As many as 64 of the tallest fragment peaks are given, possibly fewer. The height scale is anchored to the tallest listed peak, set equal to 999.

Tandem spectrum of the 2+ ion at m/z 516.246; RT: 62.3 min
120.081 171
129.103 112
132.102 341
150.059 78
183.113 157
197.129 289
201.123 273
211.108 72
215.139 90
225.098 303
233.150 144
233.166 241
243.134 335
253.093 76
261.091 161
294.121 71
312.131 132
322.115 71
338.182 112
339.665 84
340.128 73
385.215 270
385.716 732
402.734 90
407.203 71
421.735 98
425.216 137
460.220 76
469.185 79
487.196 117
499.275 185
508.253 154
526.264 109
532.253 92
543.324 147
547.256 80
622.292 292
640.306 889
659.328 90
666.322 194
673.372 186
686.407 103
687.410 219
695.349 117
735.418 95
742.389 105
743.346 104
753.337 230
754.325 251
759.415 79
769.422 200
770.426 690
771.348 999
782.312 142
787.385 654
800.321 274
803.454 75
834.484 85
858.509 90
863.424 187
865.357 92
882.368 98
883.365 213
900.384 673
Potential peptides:
1. SHSITNMEI (0.99)
Formula: C42H70N12O16S
Organism: Homo sapiens
Observed mass: 1030.477 Da
Assigned peaks: 132.102 y1, 225.098 b2, 243.134 y2-H2O, 294.121 b3-H2O, 312.131 b3, 338.182 internal HSI, 407.203 b4-H2O, 425.216 b4, 460.220 internal ITNM, 508.253 b5-H2O, 526.264 b5, 622.292 b6-H2O, 640.306 b6, 753.337 b7-H2O, 754.325 b7-NH3, 771.348 b7, 883.365 b8-NH3, 900.384 b8

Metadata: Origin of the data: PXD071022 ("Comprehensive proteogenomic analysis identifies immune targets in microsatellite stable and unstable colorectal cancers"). Taxonomy: Homo sapiens. Recorded for this sample: material: primary tumor tissue (colon); clinical group: colorectal adenocarcinoma; extract: HLA class I peptides (W6/32 immunoprecipitation). Was there a digestion step? No, the peptides were measured without protease treatment. The spectra were recorded on Orbitrap Ascend.